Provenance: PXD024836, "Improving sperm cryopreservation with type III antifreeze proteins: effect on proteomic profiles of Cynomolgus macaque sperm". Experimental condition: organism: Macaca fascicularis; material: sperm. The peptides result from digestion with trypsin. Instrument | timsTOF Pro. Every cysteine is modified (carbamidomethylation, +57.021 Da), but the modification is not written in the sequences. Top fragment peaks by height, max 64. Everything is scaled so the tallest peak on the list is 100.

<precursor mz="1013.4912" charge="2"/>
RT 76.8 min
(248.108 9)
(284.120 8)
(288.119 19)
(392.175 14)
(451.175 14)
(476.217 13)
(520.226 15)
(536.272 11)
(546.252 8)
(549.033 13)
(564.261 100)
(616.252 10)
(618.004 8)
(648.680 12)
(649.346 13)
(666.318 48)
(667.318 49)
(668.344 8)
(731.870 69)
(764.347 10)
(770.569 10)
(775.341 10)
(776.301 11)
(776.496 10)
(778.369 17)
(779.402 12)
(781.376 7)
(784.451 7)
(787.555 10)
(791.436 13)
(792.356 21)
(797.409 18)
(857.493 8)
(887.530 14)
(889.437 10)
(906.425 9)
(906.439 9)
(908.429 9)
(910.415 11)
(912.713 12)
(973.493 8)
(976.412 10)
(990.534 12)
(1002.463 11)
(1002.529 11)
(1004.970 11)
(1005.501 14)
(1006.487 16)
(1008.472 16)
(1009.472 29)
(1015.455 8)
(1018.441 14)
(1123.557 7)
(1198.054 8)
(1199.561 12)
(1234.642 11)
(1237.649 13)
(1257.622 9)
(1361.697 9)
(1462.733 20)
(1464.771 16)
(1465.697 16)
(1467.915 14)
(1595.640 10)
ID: YTADIPMLLNDIPVCYK (90%)
Modifications: only the fixed ones
Theoretical neutral mass: 2024.9951 Da
Precursor mass error: -13.5 ppm
Matched intensity: 35%
Order not fixed by the main ion series: Y1-D4, P6-M7, N10-D11, P13-K17
Marked peaks: int TAD (288.119), b4 (451.175), b5-H2O (546.252), b5 (564.261), y5 (666.318), y12^2 (731.870), y6 (779.402), b7 (792.356), p-NH3^2 (1004.970), y8 (1008.472), y10 (1234.642), y12 (1462.733)